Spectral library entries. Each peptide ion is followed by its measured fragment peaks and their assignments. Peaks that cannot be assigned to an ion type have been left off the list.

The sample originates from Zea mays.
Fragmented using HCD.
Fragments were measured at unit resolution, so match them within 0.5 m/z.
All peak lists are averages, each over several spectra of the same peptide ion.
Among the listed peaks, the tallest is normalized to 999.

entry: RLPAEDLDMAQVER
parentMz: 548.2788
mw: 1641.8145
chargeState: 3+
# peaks
1041.55   85 = b9
961.55   33 = y8
911.52   298 = b8 isotope
910.50   773 = b8
893.49   44 = b8-17
849.48   245 = y7 isotope
848.48   559 = y7
830.47   34 = y7-18
796.61   39 = b7 isotope
795.55   78 = b7
734.40   131 = y6 isotope
733.40   391 = y6
683.45   267 = b6 isotope
682.46   999 = b6
664.47   40 = b6-18
602.41   612 = y5
568.48   57 = b5 isotope
567.40   265 = b5
514.38   138 = y4-17
513.33   83 = y4-18
438.29   166 = b4
304.21   101 = y2
175.12   247 = y1
END
Probability correct: 99%

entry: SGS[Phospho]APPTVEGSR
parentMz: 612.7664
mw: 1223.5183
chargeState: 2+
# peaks
913.55   43 = y9
843.42   201 = y8 isotope
842.51   695 = y8
825.42   34 = y8-17
746.37   84 = y7 isotope
745.45   692 = y7
728.39   39 = y7-17
727.38   25 = y7-18
648.37   89 = y6
547.27   119 = y5
448.21   77 = y4
421.85   999 = y8(2+)
382.12   71 = b5-98
373.35   226 = y7(2+)
319.15   99 = y3
285.16   175 = b4-98
214.10   294 = b3-98
175.12   53 = y1
145.01   36 = b2
END
Probability correct: 95%

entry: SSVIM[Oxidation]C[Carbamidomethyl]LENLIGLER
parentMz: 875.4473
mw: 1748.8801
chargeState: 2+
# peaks
1363.61   256 = y11
1217.62   544 = y10 isotope
1216.58   747 = y10
1056.54   325 = y9
944.53   312 = y8 isotope
943.50   571 = y8
815.46   161 = y7 isotope
814.49   358 = y7
700.42   179 = y6
682.49   155 = y11(2+) or y6-18
588.31   186 = y5 isotope
587.32   366 = y5
475.24   238 = y4 isotope
474.23   999 = y4
387.18   188 = b4
359.22   155 = a4
304.17   242 = y2
274.04   413 = b3
256.09   624 = b3-18
175.09   375 = y1 or b2
END
Probability correct: 99%